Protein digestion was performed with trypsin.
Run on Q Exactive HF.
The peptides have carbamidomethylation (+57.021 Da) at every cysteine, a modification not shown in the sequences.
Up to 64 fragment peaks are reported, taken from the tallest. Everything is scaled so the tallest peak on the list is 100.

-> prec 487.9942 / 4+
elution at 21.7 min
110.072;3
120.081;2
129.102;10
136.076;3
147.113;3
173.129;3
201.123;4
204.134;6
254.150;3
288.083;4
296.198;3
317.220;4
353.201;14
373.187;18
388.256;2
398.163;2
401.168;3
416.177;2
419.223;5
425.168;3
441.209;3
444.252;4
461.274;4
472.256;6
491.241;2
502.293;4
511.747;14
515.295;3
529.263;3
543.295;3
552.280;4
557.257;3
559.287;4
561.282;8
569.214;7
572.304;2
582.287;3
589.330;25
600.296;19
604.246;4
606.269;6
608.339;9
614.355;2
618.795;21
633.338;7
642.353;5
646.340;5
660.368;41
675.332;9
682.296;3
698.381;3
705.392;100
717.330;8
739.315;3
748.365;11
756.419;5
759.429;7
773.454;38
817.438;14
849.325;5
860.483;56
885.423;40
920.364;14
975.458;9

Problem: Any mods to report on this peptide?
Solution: No, none.

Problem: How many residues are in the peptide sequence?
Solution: Its length is 18 residues.

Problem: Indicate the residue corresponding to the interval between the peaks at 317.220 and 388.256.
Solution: They sit 71.036 apart, and that matches alanine (A) (residue mass 71.037).

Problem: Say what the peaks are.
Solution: y1 147.113, y2 204.134, y3 317.220, y4 388.256, y5 502.293, y6 633.338, y7 748.365, y8 885.423, y9++ 511.747, y10++ 561.282, y11++ 618.795, y12++ 675.332, b6 600.296, y1-H2O 129.102, y10-H2O++ 552.280, b6-H2O 582.287, a6 572.304, int(DGD) 288.083, int(DGDL) 401.168, int(KDGD) 416.177, H immonium 110.072

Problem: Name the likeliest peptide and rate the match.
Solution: AKDGDLLDVHHDMNALGK, confident, 99%
Looks chimeric with: ISLAGLNSAK/2 at m/z 487.29, with b2 201.123, y4 419.223, y6 589.330, y7 660.368, y8 773.454, y9 860.483